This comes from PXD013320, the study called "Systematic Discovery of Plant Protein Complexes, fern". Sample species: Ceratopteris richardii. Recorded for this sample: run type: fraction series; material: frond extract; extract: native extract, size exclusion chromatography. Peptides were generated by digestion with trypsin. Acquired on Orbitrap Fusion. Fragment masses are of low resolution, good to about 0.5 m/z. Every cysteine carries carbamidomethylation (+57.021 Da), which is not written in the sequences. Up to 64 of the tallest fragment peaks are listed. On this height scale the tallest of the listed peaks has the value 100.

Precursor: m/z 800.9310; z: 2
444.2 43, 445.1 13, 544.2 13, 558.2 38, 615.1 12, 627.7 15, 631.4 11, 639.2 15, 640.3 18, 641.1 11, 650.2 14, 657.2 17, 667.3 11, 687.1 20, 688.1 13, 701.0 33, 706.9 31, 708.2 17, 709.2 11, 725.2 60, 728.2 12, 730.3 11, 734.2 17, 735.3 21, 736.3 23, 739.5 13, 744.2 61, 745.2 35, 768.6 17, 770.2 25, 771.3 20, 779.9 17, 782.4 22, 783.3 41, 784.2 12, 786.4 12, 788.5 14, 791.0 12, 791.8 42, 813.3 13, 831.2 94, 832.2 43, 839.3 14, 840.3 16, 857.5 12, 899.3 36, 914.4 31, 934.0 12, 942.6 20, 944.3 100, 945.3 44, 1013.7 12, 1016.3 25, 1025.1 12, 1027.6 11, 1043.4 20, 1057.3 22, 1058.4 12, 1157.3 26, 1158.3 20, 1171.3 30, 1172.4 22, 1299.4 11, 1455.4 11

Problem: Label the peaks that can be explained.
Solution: 444.2 (y4), 558.2 (y5 +N), 687.1 (y6 +E), 744.2 (y7 +G), 831.2 (y8 +S), 944.3 (y9 +L), 1057.3 (y10 +L), 1171.3 (y11 +N), 1299.4 (y12 +Q), 650.2 (y12^2+), 706.9 (y13^2+ +I), 544.2 (b5), 657.2 (b6 +L), 770.2 (b7 +L), 857.5 (b8 +S), 914.4 (b9 +G), 1043.4 (b10 +E), 1157.3 (b11 +N), 813.3 (y8-18), 639.2 (b6-18), 640.3 (b6-17), 839.3 (b8-18), 840.3 (b8-17), 791.8 (prec-18^2+), 445.1 (y4 iso1), 745.2 (y7 iso1), 832.2 (y8 iso1), 945.3 (y9 iso1), 1058.4 (y10 iso1), 1158.3 (b11 iso1), 1172.4 (y11 iso1)

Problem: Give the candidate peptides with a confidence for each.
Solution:
1) STIQNLLSGENPSLK - very strong

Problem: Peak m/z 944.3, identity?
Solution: m/z 944.3 represents y9, namely the last 9 residues (LSGENPSLK), charge 1+.

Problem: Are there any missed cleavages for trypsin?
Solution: None.

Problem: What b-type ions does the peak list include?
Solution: b5, b6, b7, b8, b9, b10 and b11.